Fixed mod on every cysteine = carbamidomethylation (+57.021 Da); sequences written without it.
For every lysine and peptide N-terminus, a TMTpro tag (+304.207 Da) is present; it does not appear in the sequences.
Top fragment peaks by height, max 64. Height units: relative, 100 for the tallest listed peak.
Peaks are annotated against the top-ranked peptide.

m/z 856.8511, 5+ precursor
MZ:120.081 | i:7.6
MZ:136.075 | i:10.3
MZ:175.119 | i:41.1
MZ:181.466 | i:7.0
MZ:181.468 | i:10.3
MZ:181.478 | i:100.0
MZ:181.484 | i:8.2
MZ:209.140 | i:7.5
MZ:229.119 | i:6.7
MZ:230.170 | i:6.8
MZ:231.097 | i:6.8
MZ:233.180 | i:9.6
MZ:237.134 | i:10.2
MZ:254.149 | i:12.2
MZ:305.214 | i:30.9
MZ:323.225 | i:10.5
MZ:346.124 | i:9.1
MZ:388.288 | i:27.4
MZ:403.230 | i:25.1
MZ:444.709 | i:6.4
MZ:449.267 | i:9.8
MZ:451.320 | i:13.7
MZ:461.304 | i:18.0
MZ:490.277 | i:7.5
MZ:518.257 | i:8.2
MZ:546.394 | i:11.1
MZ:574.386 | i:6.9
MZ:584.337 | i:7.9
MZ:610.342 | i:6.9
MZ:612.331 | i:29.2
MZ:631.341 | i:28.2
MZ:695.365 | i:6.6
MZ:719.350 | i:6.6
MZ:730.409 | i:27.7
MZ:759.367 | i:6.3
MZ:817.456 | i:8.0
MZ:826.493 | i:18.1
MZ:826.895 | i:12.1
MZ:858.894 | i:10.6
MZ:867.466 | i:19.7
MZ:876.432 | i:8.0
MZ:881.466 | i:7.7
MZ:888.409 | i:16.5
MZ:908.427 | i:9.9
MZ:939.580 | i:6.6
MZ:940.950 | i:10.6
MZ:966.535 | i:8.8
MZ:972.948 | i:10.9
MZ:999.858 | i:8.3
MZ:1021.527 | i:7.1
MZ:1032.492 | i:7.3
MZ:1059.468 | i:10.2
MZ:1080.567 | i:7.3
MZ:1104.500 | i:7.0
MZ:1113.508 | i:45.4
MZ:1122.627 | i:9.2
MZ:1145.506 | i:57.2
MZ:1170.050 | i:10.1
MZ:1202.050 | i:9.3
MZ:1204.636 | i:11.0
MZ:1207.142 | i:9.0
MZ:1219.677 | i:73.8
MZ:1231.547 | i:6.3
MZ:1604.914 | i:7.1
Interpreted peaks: y1+ +R at 175.119, y3+ +ID at 403.230, y4+ +D at 518.257, y5+ +I at 631.341, y6+ +V at 730.409, y7+ +H at 867.466, y8+ +V at 966.535, y10+ +GV at 1122.627, y11+ +P at 1219.677, y11++ at 610.342, y12++ +K at 826.493, y14++ +IL at 939.580, b2+ +GS at 449.267, b3+ +Y at 612.331, b4+ +M(ox) at 759.367, b5+ +E at 888.409, b8+ +VED at 1231.547, b12++ at 858.894, b13++ +V at 908.427, b14++ +E at 972.948, b17++ +TED at 1145.506, b18++ +L at 1202.050, b4-CH4SO+ at 695.365, a3+ at 584.337, int VH-CO at 209.140, int EV at 229.119, int ET at 231.097, int VH at 237.134, int PGV at 254.149, int TED at 346.124, int PGVVH at 490.277, int LK at 546.394, imm. Y at 136.075, cleaved tag at 305.214
ID: GSYM(ox)EVEDNRSQVETEDLILKPGVVHVIDIDR (prob. 0.99)
PTMs: oxidation on M4 | Calculated mass: 4279.2291 Da | Matched intensity: 58% | Bond coverage: 20 of 31 | Protein's organism: Mus musculus | Residues whose order the peaks leave open: G1-S2, V6-D8, N9-Q12, T15-D17, G23-V24, I30-D31

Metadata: The study covers Homo sapiens and Mus musculus. Sample details: run type: fraction series; material: hippocampus; tmt channels: wild type and Crbn knockout mice (4 each); fraction: 4. enzyme=trypsin. Fragmentation: HCD; instrument: Orbitrap Eclipse.